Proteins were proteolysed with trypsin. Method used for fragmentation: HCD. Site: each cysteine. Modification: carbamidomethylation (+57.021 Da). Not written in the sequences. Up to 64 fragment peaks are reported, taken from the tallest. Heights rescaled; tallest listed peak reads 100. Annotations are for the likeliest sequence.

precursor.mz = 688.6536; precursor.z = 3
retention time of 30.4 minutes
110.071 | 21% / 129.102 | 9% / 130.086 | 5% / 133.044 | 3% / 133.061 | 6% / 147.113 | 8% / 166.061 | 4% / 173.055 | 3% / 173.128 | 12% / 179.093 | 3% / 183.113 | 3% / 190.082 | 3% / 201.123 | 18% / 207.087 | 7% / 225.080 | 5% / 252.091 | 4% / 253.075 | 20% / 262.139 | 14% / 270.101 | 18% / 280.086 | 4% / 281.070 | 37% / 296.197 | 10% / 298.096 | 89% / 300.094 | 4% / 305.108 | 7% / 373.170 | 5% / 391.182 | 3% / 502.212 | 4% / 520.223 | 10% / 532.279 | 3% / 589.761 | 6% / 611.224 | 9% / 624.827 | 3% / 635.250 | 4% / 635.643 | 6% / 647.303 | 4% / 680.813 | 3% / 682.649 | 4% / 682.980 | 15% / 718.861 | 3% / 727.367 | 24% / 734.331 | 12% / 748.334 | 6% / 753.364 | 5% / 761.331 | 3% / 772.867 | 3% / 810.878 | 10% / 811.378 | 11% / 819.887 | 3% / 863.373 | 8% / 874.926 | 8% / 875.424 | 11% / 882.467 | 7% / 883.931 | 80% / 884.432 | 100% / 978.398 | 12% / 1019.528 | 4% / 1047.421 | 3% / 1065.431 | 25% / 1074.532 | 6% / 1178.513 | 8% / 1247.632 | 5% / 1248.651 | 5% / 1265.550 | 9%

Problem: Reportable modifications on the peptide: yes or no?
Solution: No reportable modification.

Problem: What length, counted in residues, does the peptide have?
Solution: Length: 17 residues.

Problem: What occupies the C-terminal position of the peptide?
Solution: Lysine, symbol K.

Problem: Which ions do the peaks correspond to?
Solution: 147.113: y1, 262.139: y2, 391.182: y3, 520.223: y4, 635.250: y5, 748.334: y6, 727.367: y12^2, 883.931: y15^2, 298.096: b2, 611.224: b5, 772.867: b13^2, 129.102: y1-H2O, 130.086: y1-NH3, 373.170: y3-H2O, 502.212: y4-H2O, 874.926: y15-H2O^2, 875.424: y15-NH3^2, 280.086: b2-H2O, 133.044: a1, 270.101: a2, 682.649: prec-H2O^3, 682.980: prec-NH3^3, 110.071: Imm-H, 884.432: y15^2+i

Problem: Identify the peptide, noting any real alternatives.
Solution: CHPTDERVALHLDEEDK [99%]

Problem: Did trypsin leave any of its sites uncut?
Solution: n = 1; after R7.

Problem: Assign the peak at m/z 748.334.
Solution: The peak at m/z 748.334 comes from y6, that is, the last 6 residues (LDEEDK), charge 1+.